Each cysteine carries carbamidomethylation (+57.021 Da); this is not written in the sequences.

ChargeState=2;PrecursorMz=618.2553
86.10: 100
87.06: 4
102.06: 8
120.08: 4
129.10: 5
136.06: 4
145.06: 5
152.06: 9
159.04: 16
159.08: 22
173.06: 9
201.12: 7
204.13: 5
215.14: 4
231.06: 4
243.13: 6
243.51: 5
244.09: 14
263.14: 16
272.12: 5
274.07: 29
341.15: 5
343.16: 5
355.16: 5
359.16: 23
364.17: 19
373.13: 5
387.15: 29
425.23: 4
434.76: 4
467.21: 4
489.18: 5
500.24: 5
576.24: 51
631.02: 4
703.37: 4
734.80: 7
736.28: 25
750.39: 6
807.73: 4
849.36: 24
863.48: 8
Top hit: [+43.0058]-DDILCPDCGK 0.99
PTMs: carbamylation on the N-terminus | Mass error: +0.2 ppm | Bond coverage: 7 of 9 | Source protein: Four and a half LIM domains protein 2 (FHL2, Q14192) | Residues: 268-277
Peak identities:
  86.10 L/I immonium
  129.10 y1-H2O
  159.04 b1
  204.13 y2
  274.07 b2
  359.16 a3
  364.17 y3
  387.15 b3
  500.24 b4
  576.24 y5
  736.28 y6
  849.36 y7

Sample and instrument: The specimen is from Homo sapiens. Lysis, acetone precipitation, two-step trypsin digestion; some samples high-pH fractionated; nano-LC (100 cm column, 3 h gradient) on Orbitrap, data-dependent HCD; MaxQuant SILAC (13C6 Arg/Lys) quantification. Conditions of this sample: strain: HCA2-hTert; material: primary fibroblasts; genotype: wild type; treatment: heavy SILAC labeling (13C6 Arg, 13C6 Lys); time: 4 days of labeling; medium: SILAC MEM with 15% dialyzed FBS; setting: confluent quiescent culture; fraction: 1. The protease used was trypsin. The fragmentation method was HCD.